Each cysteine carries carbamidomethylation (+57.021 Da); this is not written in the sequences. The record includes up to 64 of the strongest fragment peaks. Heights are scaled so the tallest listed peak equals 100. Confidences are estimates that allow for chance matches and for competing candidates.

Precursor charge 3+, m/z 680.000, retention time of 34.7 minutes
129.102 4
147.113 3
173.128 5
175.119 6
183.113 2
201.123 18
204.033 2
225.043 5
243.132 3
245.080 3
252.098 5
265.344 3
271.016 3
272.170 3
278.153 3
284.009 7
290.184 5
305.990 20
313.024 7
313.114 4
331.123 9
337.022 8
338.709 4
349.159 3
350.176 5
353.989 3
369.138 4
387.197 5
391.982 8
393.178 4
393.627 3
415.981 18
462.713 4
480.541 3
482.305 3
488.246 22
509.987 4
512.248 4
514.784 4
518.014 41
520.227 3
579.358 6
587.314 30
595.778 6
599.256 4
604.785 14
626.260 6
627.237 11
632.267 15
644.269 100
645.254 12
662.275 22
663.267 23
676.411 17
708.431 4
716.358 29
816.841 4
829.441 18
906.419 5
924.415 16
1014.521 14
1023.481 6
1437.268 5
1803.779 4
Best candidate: TVQHQDSQVNALEVTPDR picked at isotope +1
Estimated confidence: probable
Monoisotopic mass: 2035.9923 Da
Intensity explained: 33%
Source protein: Target of rapamycin complex subunit LST8 (MLST8, Q9BVC4)
Observed mass: 2036.978 Da (M+1 peak)
Stretches of unproven order: T1-V2, Q3-Q8, N10-A11, P16-D17
Identified fragments:
129.102 4 ?
147.113 3 ?
173.128 5 a_2
175.119 6 y_1
183.113 2 b_2-H2O
201.123 18 b_2
204.033 2 ?
225.043 5 ?
243.132 3 ?
245.080 3 ?
252.098 5 ?
265.344 3 ?
271.016 3 ?
272.170 3 ?
278.153 3 ?
284.009 7 ?
290.184 5 ?
305.990 20 ?
313.024 7 ?
313.114 4 int(QDS-H2O)
331.123 9 int(QDS)
337.022 8 ?
338.709 4 ?
349.159 3 ?
350.176 5 ?
353.989 3 ?
369.138 4 ?
387.197 5 y_3
391.982 8 ?
393.178 4 ?
393.627 3 ?
415.981 18 ?
462.713 4 b_8++
480.541 3 ?
482.305 3 ?
488.246 22 y_4
509.987 4 ?
512.248 4 b_9++
514.784 4 ?
518.014 41 ?
520.227 3 ?
579.358 6 ?
587.314 30 y_5
595.778 6 b_11-H2O++
599.256 4 ?
604.785 14 b_11++
626.260 6 ?
627.237 11 ?
632.267 15 ?
644.269 100 ?
645.254 12 ?
662.275 22 ?
663.267 23 ?
676.411 17 ?
708.431 4 ?
716.358 29 y_6
816.841 4 ?
829.441 18 y_7
906.419 5 ?
924.415 16 b_8
1014.521 14 y_9
1023.481 6 b_9
1437.268 5 ?
1803.779 4 ?

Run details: Sampled organism(s): Homo sapiens. Digestion protease: trypsin. Acquired with HCD fragmentation.